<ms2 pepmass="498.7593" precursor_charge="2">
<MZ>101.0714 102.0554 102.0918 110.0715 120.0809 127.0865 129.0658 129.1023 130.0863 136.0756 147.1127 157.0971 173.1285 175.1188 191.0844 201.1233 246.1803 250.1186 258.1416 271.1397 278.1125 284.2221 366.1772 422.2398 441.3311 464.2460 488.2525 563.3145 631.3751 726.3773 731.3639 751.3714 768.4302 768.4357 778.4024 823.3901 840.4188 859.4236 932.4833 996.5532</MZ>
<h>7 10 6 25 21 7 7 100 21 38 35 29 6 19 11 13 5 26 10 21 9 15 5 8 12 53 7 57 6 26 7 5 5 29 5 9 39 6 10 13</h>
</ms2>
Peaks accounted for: 175.1188 y1, 464.2460 y4, 563.3145 y5, 726.3773 y6, 840.4188 y7, 157.0971 b2, 271.1397 b3, 823.3901 y7-NH3, 129.1023 a2, 250.1186 int NY-CO, 278.1125 int NY, 136.0756 Y immonium
Best match: GVNYVSTTR
Conf.: very strong, 99%
Modified residues: none
Elemental formula: C42H69N13O15
Precursor error: +0.4 ppm
Matched intensity: 57%
Order not fixed by the main ion series: G1-V2, S6-T8

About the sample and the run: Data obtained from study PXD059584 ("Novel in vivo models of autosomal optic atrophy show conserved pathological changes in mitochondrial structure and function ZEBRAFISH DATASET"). Sample source (organism): Danio rerio. Conditions of this sample: material: larval heads. Peptides were produced with trypsin as the protease. Instrument of acquisition: Q Exactive. Fragment peaks have been charge-reduced to 1+ wherever their charge could be determined.